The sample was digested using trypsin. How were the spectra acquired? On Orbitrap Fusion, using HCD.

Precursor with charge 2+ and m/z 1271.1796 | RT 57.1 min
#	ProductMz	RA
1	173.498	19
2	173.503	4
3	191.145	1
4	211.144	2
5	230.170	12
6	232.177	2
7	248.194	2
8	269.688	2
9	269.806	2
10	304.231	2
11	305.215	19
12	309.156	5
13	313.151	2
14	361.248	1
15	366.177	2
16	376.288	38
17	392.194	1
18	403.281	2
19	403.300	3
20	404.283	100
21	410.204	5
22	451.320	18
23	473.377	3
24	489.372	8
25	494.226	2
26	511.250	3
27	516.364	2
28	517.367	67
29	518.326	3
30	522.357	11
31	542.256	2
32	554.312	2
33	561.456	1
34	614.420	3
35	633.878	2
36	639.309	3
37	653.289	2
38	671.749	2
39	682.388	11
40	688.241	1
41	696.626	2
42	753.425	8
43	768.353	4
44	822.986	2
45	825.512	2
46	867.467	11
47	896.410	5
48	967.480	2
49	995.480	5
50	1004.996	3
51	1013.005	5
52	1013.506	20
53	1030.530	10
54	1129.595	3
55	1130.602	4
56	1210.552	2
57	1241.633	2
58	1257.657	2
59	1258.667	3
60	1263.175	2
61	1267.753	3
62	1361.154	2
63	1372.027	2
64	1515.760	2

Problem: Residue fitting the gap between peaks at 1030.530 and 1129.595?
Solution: That is a gap of 99.065, so it matches valine (V) (residue mass 99.068).

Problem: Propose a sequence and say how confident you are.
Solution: (+304.21)-VLPPNTTQEQVYNAC(+57.02)AK(+304.21), 0.99

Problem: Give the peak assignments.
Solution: 404.283: b_1 | 517.367: b_2 | 376.288: a_1 | 1013.506: y_6-NH3 | 305.215: whole tag | 451.320: y_1 | 682.388: y_3 | 522.357: y_2 | 867.467: y_5 | 1030.530: y_6 | 753.425: y_4 | 489.372: a_2 | 309.156: int. PPN | 410.204: int. PPNT | 1013.005: y_15++ | 1130.602: y_7 isotope | 614.420: b_3 | 1129.595: y_7 | 639.309: int. PPNTTQ | 1258.667: y_8 isotope | 511.250: int. PPNTT | 1257.657: y_8 | 313.151: int. PNT | 211.144: int. LP | 825.512: b_5 | 542.256: int. PNTTQ

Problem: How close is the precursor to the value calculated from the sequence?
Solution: By calculation the m/z is 1271.1850, which means an error of -4.2 ppm.